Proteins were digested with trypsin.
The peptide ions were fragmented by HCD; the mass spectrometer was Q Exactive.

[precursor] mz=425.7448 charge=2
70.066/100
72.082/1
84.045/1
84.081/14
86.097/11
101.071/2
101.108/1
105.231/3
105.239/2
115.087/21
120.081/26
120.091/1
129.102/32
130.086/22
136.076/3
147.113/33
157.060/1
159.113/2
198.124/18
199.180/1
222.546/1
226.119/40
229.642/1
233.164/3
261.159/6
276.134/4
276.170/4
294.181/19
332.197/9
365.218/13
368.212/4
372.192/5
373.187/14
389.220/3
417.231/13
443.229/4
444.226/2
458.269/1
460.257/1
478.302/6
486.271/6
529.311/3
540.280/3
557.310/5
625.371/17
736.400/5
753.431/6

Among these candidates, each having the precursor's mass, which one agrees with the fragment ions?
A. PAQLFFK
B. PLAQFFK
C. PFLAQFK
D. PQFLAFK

D, that is, PQFLAFK. Tally of matched b and y ions: 4 for A, 4 for B, 4 for C and 10 for D.

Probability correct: 0.99
Fragment matches:
y1: 147.113
y2: 294.181
y3: 365.218
y4: 478.302
y5: 625.371
y6: 753.431
b2: 226.119
b3: 373.187
b4: 486.271
b5: 557.310
y1-H2O: 129.102
y1-NH3: 130.086
y2-H2O: 276.170
y6-NH3: 736.400
b5-NH3: 540.280
a2: 198.124
a5: 529.311
parent-NH3^2+: 417.231
int. FL-CO: 233.164
int. FL: 261.159
int. QF: 276.134
int. FLA: 332.197
int. QFL: 389.220
int. QFLA: 460.257
P immonium: 70.066
Q-NH3 immonium: 84.045
K-NH3 immonium: 84.081
L/I immonium: 86.097
Q immonium: 101.071
K immonium: 101.108
F immonium: 120.081